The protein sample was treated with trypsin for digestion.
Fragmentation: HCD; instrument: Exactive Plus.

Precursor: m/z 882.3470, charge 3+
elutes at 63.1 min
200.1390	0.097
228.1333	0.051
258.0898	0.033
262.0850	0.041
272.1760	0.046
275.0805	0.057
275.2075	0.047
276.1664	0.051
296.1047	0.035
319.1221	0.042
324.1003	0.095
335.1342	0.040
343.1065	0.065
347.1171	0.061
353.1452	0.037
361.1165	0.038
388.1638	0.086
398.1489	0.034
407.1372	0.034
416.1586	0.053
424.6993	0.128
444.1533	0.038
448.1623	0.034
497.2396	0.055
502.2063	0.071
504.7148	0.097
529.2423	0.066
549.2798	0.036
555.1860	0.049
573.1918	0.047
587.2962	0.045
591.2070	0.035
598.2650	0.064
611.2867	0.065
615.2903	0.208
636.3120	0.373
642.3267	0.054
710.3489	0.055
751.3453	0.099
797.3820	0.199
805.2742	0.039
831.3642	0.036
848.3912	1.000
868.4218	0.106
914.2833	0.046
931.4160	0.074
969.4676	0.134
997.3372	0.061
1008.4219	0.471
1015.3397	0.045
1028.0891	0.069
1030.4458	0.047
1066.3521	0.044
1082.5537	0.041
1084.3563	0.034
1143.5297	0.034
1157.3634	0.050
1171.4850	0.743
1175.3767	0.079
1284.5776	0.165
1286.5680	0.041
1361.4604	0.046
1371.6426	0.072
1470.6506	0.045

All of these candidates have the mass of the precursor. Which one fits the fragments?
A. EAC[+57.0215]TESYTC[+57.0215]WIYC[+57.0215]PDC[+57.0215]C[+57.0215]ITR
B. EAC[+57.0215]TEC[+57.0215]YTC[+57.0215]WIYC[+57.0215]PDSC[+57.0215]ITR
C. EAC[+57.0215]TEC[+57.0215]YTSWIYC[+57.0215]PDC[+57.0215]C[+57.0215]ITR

B

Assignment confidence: firm
Peak identities:
848.3912: y7
1171.4850: y9
1008.4219: y8
636.3120: y5
1284.5776: y10
424.6993: y7^2
751.3453: y6
504.7148: y8^2
324.1003: internal C[+57.0215]Y
1175.3767: b9
343.1065: b3-18
997.3372: b8-18
347.1171: internal C[+57.0215]W
276.1664: y2
1157.3634: b9-18
573.1918: b5-18
1361.4604: b10
1470.6506: y11
1015.3397: b8
319.1221: internal C[+57.0215]W-28
262.0850: internal C[+57.0215]T
361.1165: b3
444.1533: b4-18
831.3642: y7-17
549.2798: y4
591.2070: b5
296.1047: internal C[+57.0215]Y-28
448.1623: internal TC[+57.0215]W
258.0898: internal C[+57.0215]P